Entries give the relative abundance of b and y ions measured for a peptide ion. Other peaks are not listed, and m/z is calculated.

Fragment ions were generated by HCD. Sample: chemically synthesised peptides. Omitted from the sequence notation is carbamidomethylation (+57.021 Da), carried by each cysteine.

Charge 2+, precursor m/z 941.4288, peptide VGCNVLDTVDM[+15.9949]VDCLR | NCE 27
157.0972[21] <b2>, 175.1190[144] <y1>, 288.2030[62] <y2>, 317.1278[155] <b3>, 431.1707[371] <b4>
448.2337[175] <y3>, 512.2335[21] <y8^2>, 530.2391[443] <b5>, 563.2606[227] <y4>, 643.3232[196] <b6>
662.3290[113] <y5>, 726.3471[31] <y12^2>, 758.3502[134] <b7>, 809.3644[186] <y6>, 859.3978[72] <b8>
863.3839[52] <y14^2>, 891.8946[62] <y15^2>, 924.3914[598] <y7>, 958.4662[52] <b9>, 1023.4598[278] <y8>
1073.4932[52] <b10>, 1124.5074[495] <y9>, 1239.5344[907] <y10>, 1319.5970[31] <b12>, 1352.6184[1000] <y11>
1451.6869[175] <y12>, 1565.7299[113] <y13>

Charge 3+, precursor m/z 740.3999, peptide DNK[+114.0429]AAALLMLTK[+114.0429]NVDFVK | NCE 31
147.1128[470] <y1>, 197.1284[40] <y3^2>, 230.0771[120] <b2>, 246.1812[190] <y2>, 393.2496[290] <y3>
399.7089[80] <b7^2>, 456.2509[170] <b8^2>, 472.2150[370] <b3>, 482.2665[100] <y7^2>, 508.2766[310] <y4>
521.7711[50] <b9^2>, 532.7904[450] <y8^2>, 543.2521[130] <b4>, 589.3324[380] <y9^2>, 607.3450[190] <y5>
614.2892[90] <b5>, 628.8370[30] <b11^2>, 654.8527[200] <y10^2>, 685.3264[180] <b6>, 711.3947[150] <y11^2>
721.3879[640] <y6>, 767.9367[70] <y12^2>, 798.4105[630] <b7>, 803.4553[130] <y13^2>, 838.9738[240] <y14^2>
874.4924[290] <y15^2>, 911.4945[450] <b8>, 963.5258[520] <y7>, 995.5613[140] <y16^2>, 1042.5350[220] <b9>
1064.5735[1000] <y8>, 1155.6190[60] <b10>, 1177.6576[640] <y9>, 1308.6980[410] <y10>, 1421.7821[110] <y11>

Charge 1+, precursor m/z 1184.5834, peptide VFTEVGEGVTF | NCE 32
166.0863[50] <y1>, 247.1441[750] <b2>, 267.1339[530] <y2>, 348.1918[550] <b3>, 423.2238[40] <y4>
477.2344[1000] <b4>, 552.2664[50] <y5>, 576.3028[190] <b5>, 609.2878[80] <y6>, 633.3243[130] <b6>
708.3563[60] <y7>, 762.3668[80] <b7>, 819.3883[200] <b8>, 918.4567[40] <b9>

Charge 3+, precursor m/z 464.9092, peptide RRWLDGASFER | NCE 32
157.1084[49] <b2^2>, 175.1190[415] <y1>, 250.1480[24] <b3^2>, 304.1616[49] <y2>, 306.6901[49] <b4^2>
313.2095[24] <b2>, 364.2036[1000] <b5^2>, 392.7143[24] <b6^2>, 428.2328[24] <b7^2>, 451.2299[122] <y3>
471.7488[171] <b8^2>, 538.2620[244] <y4>, 545.2831[122] <b9^2>, 609.2991[73] <y5>, 609.8044[195] <b10^2>
618.8096[98] <y10^2>, 666.3206[439] <y6>, 781.3475[73] <y7>

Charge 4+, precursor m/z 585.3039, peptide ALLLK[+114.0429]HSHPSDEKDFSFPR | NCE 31
175.1190[40] <y1>, 185.1284[460] <b2>, 272.1717[120] <y2>, 298.2125[190] <b3>, 327.1739[20] <y5^2>
400.2279[10] <b10^3>, 411.2966[10] <b4>, 419.2401[100] <y3>, 442.2104[120] <y11^3>, 448.7349[70] <y7^2>
487.8968[20] <y12^3>, 506.2722[310] <y4>, 507.7958[90] <b8^2>, 513.2562[230] <y8^2>, 516.9074[20] <y13^3>
562.5938[140] <y14^3>, 570.7697[80] <y9^2>, 611.6478[20] <b15^3>, 614.2856[100] <y10^2>, 643.3064[550] <y15^3>
653.3406[260] <y5>, 657.3517[170] <b11^2>, 662.8120[700] <y11^2>, 681.0010[650] <y16^3>, 718.6957[1000] <y17^3>
721.8730[50] <b12^2>, 731.3415[70] <y12^2>, 756.3904[90] <y18^3>, 768.3675[320] <y6>, 774.8575[110] <y13^2>
785.9205[50] <b13^2>, 843.3870[220] <y14^2>, 896.4625[50] <y7>, 964.4559[80] <y15^2>, 1014.5844[40] <b8>
1020.9979[20] <y16^2>, 1025.5051[30] <y8>, 1140.5320[20] <y9>, 1227.5641[20] <y10>, 1324.6168[30] <y11>

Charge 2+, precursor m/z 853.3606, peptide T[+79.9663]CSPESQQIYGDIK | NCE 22
147.1128[110] <y1>, 260.1969[240] <y2>, 342.0519[290] <b2>, 375.2238[50] <y3>, 429.0840[280] <b3>
432.2453[320] <y4>, 595.3086[410] <y5>, 639.3223[410] <y11^2>, 682.8383[230] <y12^2>, 708.3926[110] <y6>
762.8536[30] <y13^2>, 836.4512[140] <y7>, 964.5098[120] <y8>, 998.3285[40] <b8>, 1051.5419[180] <y9>
1111.4126[50] <b9>, 1277.6372[1000] <y11>, 1364.6692[260] <y12>